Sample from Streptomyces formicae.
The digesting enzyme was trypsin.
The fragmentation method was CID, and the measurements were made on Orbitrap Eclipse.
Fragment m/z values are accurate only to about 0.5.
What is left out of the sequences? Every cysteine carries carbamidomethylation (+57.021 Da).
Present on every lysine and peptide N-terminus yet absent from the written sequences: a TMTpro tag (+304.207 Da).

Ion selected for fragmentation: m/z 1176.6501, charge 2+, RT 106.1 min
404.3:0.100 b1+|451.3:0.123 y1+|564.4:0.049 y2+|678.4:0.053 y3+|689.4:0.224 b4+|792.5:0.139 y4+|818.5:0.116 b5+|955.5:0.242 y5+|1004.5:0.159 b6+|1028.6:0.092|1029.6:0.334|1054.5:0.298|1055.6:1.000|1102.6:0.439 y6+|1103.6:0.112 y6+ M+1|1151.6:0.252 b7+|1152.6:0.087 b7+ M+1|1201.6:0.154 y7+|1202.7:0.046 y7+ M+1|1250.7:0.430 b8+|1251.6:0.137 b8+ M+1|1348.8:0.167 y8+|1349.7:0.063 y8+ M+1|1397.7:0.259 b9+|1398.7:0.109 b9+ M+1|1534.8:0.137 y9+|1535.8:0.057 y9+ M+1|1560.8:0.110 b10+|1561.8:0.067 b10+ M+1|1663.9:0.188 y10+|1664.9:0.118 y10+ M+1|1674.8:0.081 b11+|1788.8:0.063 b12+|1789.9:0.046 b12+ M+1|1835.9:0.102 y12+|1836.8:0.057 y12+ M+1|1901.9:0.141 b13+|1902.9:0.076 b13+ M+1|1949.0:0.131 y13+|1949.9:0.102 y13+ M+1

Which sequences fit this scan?
VLGDEWFVFYNNLK
Confidence: 0.99
Next best: -

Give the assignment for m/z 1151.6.
Ion: b7+. m/z: 1151.6. Corresponds to the first 7 residues (VLGDEWF), charge 1+.

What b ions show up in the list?
b1, b4, b5, b6, b7, b8, b9, b10, b11, b12 and b13.

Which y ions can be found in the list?
y1, y2, y3, y4, y5, y6, y7, y8, y9, y10, y12 and y13.

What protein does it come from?
Tellurium resistance protein TerD (KY5_2443c, A0A291Q6W0), residues 53 to 66.